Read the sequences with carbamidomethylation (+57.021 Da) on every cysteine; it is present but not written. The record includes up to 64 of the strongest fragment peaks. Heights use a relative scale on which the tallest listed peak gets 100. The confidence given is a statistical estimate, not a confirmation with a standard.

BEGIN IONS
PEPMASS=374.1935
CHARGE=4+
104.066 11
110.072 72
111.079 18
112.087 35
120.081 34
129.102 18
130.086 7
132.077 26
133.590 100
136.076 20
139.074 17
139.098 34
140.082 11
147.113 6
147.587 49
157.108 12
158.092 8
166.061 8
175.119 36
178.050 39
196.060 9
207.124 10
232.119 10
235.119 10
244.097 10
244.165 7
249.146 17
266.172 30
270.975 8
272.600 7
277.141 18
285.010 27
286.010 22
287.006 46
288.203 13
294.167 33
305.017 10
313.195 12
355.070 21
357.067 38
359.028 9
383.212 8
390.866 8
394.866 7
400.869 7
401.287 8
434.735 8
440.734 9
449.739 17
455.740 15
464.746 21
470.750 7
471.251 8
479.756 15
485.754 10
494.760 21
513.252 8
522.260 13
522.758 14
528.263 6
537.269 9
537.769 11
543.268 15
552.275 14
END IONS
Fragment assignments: imm. H = 110.072; imm. R-NH3 = 112.087; imm. Y = 136.076; b2-NH3²⁺ = 139.074; b2²⁺ = 147.587; y1-H2O = 157.108; y1-NH3 = 158.092; y1 = 175.119; a2 = 266.172; b4²⁺ = 272.600; b2-NH3 = 277.141; y2 = 288.203; b2 = 294.167; y3 = 401.287; y9-H2O²⁺ = 543.268; y9²⁺ = 552.275
Interpretation: RHPDYSVSLLLR, carrying a calcium ion in place of two protons (+37.947 Da) at an undetermined site
P(correct): 0.90
Taxon: Rattus norvegicus

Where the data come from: Sampled organism(s): Rattus norvegicus. The sample: method: nanoLC-MS/MS, data-dependent acquisition, label-free. Peptides were produced with trypsin as the protease.